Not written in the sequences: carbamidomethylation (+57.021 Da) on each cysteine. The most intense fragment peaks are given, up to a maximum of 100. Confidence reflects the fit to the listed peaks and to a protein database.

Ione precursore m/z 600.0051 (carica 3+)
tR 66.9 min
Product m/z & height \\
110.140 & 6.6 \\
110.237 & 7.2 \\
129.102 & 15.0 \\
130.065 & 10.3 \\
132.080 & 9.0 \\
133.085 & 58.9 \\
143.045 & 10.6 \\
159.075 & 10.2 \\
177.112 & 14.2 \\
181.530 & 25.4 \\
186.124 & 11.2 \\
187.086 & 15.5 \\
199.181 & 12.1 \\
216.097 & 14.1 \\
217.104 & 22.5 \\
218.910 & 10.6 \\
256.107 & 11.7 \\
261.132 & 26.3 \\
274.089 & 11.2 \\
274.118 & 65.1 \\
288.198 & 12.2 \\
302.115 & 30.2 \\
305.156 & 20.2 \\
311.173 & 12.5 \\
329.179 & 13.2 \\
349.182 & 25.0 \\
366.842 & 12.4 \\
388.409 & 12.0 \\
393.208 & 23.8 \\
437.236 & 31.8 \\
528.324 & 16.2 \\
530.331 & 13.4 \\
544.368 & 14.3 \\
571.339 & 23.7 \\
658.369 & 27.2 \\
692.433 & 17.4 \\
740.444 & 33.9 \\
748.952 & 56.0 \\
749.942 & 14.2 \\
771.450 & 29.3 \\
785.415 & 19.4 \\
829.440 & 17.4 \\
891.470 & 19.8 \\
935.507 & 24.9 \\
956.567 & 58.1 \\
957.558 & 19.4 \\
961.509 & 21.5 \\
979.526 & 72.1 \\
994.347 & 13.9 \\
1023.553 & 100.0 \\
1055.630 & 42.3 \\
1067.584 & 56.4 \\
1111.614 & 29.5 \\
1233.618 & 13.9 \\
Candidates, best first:
- DWNTLIVGKLSPWIR, 99%
Matched intensity: 32%
Protein match: Protein arginine N-methyltransferase 5 (PRMT5, O14744)
Location: 77-91
Residues the ladder does not order: D1-W2, N3-I6, G8-K9, P12-W13, I14-R15
Annotation: y2 (288.198), y4 (571.339), y5 (658.369), y6 (771.450), y8 (956.567), y9 (1055.630), y9^2 (528.324), y13^2 (748.952), b2 (302.115), y13-NH3^2 (740.444), a2 (274.118), NTL-H2O internal (311.173), NTL internal (329.179)

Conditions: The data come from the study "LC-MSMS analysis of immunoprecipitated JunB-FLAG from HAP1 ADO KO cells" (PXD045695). Species of origin: Homo sapiens. Conditions of this sample: strain: HAP1; material: cells; genotype: ADO knockout, transfected with JUNB-FLAG plasmid; health: chronic myelogenous leukemia derived cell line; treatment: non-targeting control siRNA; dose: 25 nM siRNA; medium: IMDM; extract: JUNB-FLAG immunoprecipitation (Flag-Trap), Arg-C digest. Fragmentation by HCD; spectra measured on Orbitrap Eclipse.